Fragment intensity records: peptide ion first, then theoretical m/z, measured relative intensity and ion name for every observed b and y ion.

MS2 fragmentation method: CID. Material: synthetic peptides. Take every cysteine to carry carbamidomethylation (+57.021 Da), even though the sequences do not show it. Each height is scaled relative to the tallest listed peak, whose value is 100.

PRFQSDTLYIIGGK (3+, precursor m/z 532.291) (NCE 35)
[201.118,1] b3++
[204.134,1] y2
[244.166,2] y5++
[254.161,3] b2
[261.156,10] y3
[265.148,2] b4++
[308.664,2] b5++
[325.697,14] y6++
[366.177,16] b6++
[374.240,30] y4
[382.239,6] y7++
[401.230,13] b3
[416.701,22] b7++
[432.763,9] y8++
[473.243,40] b8++
[487.324,38] y5
[490.277,5] y9++
[529.288,1] b4
[554.775,16] b9++
[611.317,10] b10++
[616.320,3] b5
[650.387,100] y6
[667.859,12] b11++
[671.356,1] y12++
[696.370,4] b12++
[724.880,1] b13++
[731.347,9] b6
[749.407,1] y13++
[763.471,15] y7
[832.395,15] b7
[864.519,8] y8
[945.479,10] b8
[979.546,1] y9
[1066.578,1] y10
[1108.542,3] b9
[1221.626,1] b10

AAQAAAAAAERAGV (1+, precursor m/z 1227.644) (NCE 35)
[402.246,29] y4
[413.214,3] b5
[484.251,12] b6
[531.289,6] y5
[555.289,23] b7
[602.326,6] y6
[626.326,20] b8
[673.363,9] y7
[697.363,19] b9
[744.400,7] y8
[815.437,13] y9
[826.405,11] b10
[886.474,15] y10
[957.511,17] y11
[982.506,100] b11
[1053.544,17] b12
[1085.570,14] y12
[1110.565,25] b13
[1156.607,4] y13

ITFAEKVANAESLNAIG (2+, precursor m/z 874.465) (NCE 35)
[260.160,1] y3
[362.207,1] b3
[374.203,2] y4
[433.245,1] b4
[487.287,2] y5
[523.287,1] b10++
[562.287,3] b5
[574.320,6] y6
[631.325,1] b12++
[658.346,1] y13++
[687.867,2] b13++
[690.382,5] b6
[693.865,1] y14++
[703.362,8] y7
[744.888,9] b14++
[767.399,3] y15++
[774.399,8] y8
[780.407,100] b15++
[789.451,15] b7
[817.923,1] y16++
[836.949,73] b16++
[860.488,22] b8
[888.442,4] y9
[959.479,5] y10
[974.531,14] b9
[1045.568,20] b10
[1058.548,2] y11
[1174.610,29] b11
[1186.643,2] y12
[1261.642,4] b12
[1315.685,2] y13
[1374.726,12] b13
[1386.722,1] y14
[1488.769,2] b14
[1533.791,1] y15
[1559.806,2] b15

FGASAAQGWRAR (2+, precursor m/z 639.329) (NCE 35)
[205.097,43] b2
[246.156,39] y2
[276.134,31] b3
[363.166,13] b4
[387.212,26] y6++
[402.257,12] y3
[422.730,32] y7++
[434.203,24] b5
[458.249,45] y8++
[501.765,55] y9++
[505.241,20] b6
[516.754,14] b10++
[537.284,53] y10++
[552.273,8] b11++
[565.794,100] y11++
[588.336,17] y4
[633.299,4] b7
[645.358,20] y5
[690.321,6] b8
[773.417,37] y6
[844.454,32] y7
[876.400,9] b9
[915.491,14] y8
[1002.523,11] y9
[1032.501,63] b10
[1073.560,3] y10
[1103.538,98] b11
[1130.581,8] y11

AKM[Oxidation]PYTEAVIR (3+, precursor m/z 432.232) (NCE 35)
[174.091,1] b3++
[175.119,12] y1
[194.139,3] y3++
[200.139,9] b2
[222.617,1] b4++
[229.658,7] y4++
[288.203,33] y2
[294.179,5] y5++
[304.149,10] b5++
[344.703,18] y6++
[347.175,7] b3
[354.673,21] b6++
[387.271,57] y3
[419.194,44] b7++
[426.235,100] y7++
[444.228,3] b4
[454.713,30] b8++
[458.309,72] y4
[474.761,10] y8++
[504.247,14] b9++
[548.279,32] y9++
[560.789,3] b10++
[587.351,30] y5
[607.291,13] b5
[612.326,7] y10++
[688.399,13] y6
[708.339,10] b6
[837.381,6] b7
[851.462,1] y7
[908.418,2] b8
[948.515,1] y8
[1007.487,1] b9

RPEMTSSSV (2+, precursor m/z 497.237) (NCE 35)
[205.118,31] y2
[254.161,10] b2
[257.626,1] b4++
[292.150,10] y3
[308.150,1] b5++
[351.666,2] b6++
[379.182,11] y4
[383.204,4] b3
[395.182,3] b7++
[438.698,80] b8++
[480.230,100] y5
[514.244,20] b4
[611.271,3] y6
[615.292,32] b5
[702.324,39] b6
[740.313,7] y7
[789.356,81] b7
[837.366,1] y8
[876.388,94] b8

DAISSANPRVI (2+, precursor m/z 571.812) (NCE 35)
[187.071,6] b2
[231.170,6] y2
[300.155,27] b3
[335.206,1] y6++
[378.722,1] y7++
[387.187,18] b4
[387.271,18] y3
[422.238,4] y8++
[474.219,6] b5
[478.780,43] y9++
[484.324,95] y4
[506.265,27] b10++
[514.298,1] y10++
[545.257,23] b6
[598.367,52] y5
[659.299,43] b7
[669.404,32] y6
[756.352,36] b8
[756.436,36] y7
[843.468,100] y8
[912.453,15] b9
[956.552,2] y9
[1011.522,7] b10
[1027.589,1] y10

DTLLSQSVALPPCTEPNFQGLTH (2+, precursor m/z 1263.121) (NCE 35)
[370.208,1] y3
[427.230,1] y4
[443.250,1] b4
[530.282,1] b5
[555.289,1] y5
[652.290,1] y11++
[658.341,1] b6
[702.357,1] y6
[745.373,1] b7
[749.343,1] y13++
[805.885,1] y14++
[816.400,1] y7
[841.404,1] y15++
[844.441,1] b8
[913.453,4] y8
[915.478,5] b9
[934.454,1] y17++
[998.483,1] y18++
[1028.562,14] b10
[1041.999,1] y19++
[1042.495,1] y9
[1098.541,1] y20++
[1125.615,1] b11
[1143.543,1] y10
[1155.083,1] y21++
[1205.607,1] y22++
[1303.574,1] y11
[1382.698,1] b13
[1400.626,2] y12
[1483.746,1] b14
[1497.679,100] y13
[1610.763,6] y14
[1612.789,1] b15
[1681.800,4] y15
[1709.841,1] b16
[1780.869,1] y16
[1823.884,1] b17
[1867.901,1] y17
[1970.953,1] b18
[1995.959,1] y18

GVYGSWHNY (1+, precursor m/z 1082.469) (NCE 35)
[320.160,1] b3
[377.182,1] b4
[433.183,41] y3
[464.214,1] b5
[619.262,12] y4
[650.293,4] b6
[706.294,6] y5
[763.316,25] y6
[787.352,83] b7
[901.395,100] b8
[926.379,59] y7
[1025.448,1] y8

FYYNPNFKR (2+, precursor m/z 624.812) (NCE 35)
[175.119,1] y1
[303.214,2] y2
[311.139,35] b2
[331.193,5] y5++
[388.214,3] y6++
[450.282,4] y3
[469.746,47] y7++
[474.202,10] b3
[551.277,20] y8++
[564.325,4] y4
[588.245,12] b4
[661.378,100] y5
[685.298,1] b5
[775.421,55] y6
[799.341,1] b6
[938.484,72] y7
[946.409,3] b7
[1074.504,2] b8
[1101.548,2] y8

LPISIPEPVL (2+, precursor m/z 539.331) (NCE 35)
[211.144,1] b2
[231.170,2] y2
[324.228,4] b3
[328.223,64] y3
[411.260,2] b4
[457.266,2] y4
[524.344,84] b5
[554.318,98] y5
[621.397,1] b6
[667.403,1] y6
[750.440,85] b7
[754.435,6] y7
[847.492,6] b8
[946.561,100] b9
[964.571,1] y9

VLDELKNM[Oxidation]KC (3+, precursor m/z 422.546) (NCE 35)
[179.048,1] y1
[213.160,10] b2
[307.143,1] y2
[328.187,1] b3
[348.662,1] y5++
[349.708,1] b6++
[405.204,7] y6++
[457.229,1] b4
[469.725,2] y7++
[480.247,1] b8++
[527.239,100] y8++
[544.294,1] b9++
[568.222,1] y4
[570.313,1] b5
[583.781,19] y9++
[696.317,1] y5
[698.408,1] b6
[959.487,1] b8

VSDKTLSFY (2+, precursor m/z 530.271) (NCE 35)
[182.081,36] y1
[187.108,13] b2
[266.142,1] b5++
[302.135,3] b3
[329.150,52] y2
[366.200,1] b7++
[416.182,24] y3
[430.230,19] b4
[437.221,1] y7++
[439.735,10] b8++
[480.737,2] y8++
[630.313,7] y5
[644.361,47] b6
[731.393,58] b7
[758.408,8] y6
[873.435,58] y7
[878.462,100] b8
[960.467,29] y8

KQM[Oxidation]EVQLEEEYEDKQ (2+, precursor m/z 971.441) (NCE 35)
[275.171,5] y2
[390.198,20] y3
[404.196,4] b3
[437.229,1] b7++
[519.241,15] y4
[533.239,12] b4
[535.220,1] y8++
[566.271,2] b9++
[630.792,2] b10++
[632.307,26] b5
[682.304,40] y5
[705.325,1] y11++
[712.324,7] b11++
[760.366,23] b6
[811.347,26] y6
[834.359,15] b13++
[843.364,4] y13++
[873.450,30] b7
[898.406,81] b14++
[907.393,51] y14++
[940.389,100] y7
[1002.492,30] b8
[1069.432,31] y8
[1131.535,27] b9
[1182.516,33] y9
[1260.578,35] b10
[1310.575,22] y10
[1409.643,16] y11
[1423.641,33] b11
[1538.686,7] y12
[1552.684,32] b12
[1667.710,50] b13
[1685.721,9] y13
[1795.805,5] b14
[1813.780,1] y14